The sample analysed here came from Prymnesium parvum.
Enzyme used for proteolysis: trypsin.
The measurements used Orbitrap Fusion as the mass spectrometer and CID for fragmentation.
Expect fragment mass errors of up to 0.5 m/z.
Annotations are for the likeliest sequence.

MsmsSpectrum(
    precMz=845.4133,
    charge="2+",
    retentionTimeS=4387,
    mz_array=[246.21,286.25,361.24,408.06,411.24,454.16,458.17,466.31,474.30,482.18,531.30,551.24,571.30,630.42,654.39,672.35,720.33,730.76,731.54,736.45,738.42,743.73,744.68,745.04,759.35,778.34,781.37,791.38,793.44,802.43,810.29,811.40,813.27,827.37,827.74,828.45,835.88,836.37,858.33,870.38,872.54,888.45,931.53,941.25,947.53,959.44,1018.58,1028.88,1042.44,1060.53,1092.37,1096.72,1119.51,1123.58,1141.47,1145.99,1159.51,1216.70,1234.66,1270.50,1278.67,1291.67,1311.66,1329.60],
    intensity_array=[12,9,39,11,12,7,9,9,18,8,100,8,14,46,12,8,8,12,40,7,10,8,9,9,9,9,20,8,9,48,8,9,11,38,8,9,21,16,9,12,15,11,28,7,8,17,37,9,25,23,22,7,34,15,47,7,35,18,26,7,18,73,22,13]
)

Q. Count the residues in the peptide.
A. Its length is 17 residues.

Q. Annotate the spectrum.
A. y2 +AR (246.21); y3 +D (361.24); y4 +I (474.30); y5 +G (531.30); y6 +V (630.42); y7 +T (731.54); y8 +A (802.43); y9 +E (931.53); y9++ (466.31); y10 +S (1018.58); y11 +T (1119.51); y12 +D (1234.66); y13 +G (1291.67); y15++ +AL (738.42); b3 +VDA (286.25); b6 +LGD (571.30); b7 +T (672.35); b8 +S (759.35); b9 +E (888.45); b10 +A (959.44); b11 +T (1060.53); b12 +V (1159.51); b13 +G (1216.70); b14 +I (1329.60); y11-H2O++ (551.24); b7-H2O (654.39); b9-H2O (870.38); b11-H2O (1042.44); b14-H2O (1311.66); p-H2O++ (836.37)

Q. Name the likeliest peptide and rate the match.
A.
1. VDALGDTSEATVGIDAR | 99%